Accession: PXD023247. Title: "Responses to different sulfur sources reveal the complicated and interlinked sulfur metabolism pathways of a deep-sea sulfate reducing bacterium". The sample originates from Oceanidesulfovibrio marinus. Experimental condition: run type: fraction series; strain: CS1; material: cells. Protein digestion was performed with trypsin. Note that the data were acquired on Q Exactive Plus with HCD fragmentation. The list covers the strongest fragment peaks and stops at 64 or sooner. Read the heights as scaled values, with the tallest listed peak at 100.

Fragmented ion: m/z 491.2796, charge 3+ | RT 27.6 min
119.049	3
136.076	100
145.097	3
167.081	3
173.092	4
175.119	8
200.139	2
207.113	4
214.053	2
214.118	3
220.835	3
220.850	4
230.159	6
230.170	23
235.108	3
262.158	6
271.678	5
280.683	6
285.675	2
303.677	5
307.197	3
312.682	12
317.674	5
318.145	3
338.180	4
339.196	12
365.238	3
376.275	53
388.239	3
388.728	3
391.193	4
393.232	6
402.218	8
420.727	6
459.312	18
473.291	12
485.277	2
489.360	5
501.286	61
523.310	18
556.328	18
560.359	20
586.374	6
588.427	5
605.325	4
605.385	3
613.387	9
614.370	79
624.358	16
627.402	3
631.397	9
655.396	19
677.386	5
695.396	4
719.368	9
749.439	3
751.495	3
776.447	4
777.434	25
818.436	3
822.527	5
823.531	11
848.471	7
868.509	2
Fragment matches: 136.076 = immonium Y; 145.097 = internal AT-CO; 173.092 = internal AT; 207.113 = internal YA-CO; 230.159 = y2-CH4SO++; 230.170 = tag ion; 235.108 = internal YA; 262.158 = y2++; 280.683 = y3-CH4SO++; 303.677 = y3-H2O++; 312.682 = y3++; 339.196 = y4-H2O++; 376.275 = y1; 402.218 = b2; 420.727 = y5-H2O++; 459.312 = y2-CH4SO; 473.291 = a3; 485.277 = precursor-H2O+++; 501.286 = b3; 523.310 = y2; 560.359 = y3-CH4SO; 586.374 = a4; 614.370 = b4; 624.358 = y3; 631.397 = y4-CH4SO; 677.386 = y4-H2O; 695.396 = y4; 749.439 = a5; 777.434 = b5; 848.471 = b6
Hits:
* [TMT6plex]-DGVIYATM[Oxidation]K[TMT6plex] | confident
Monoisotopic mass: 1470.8158 Da | Protein: sulfate adenylyltransferase (sat, A0A6P1ZKR7) | Position in protein: 106-114 | Order taken from the database: D1-G2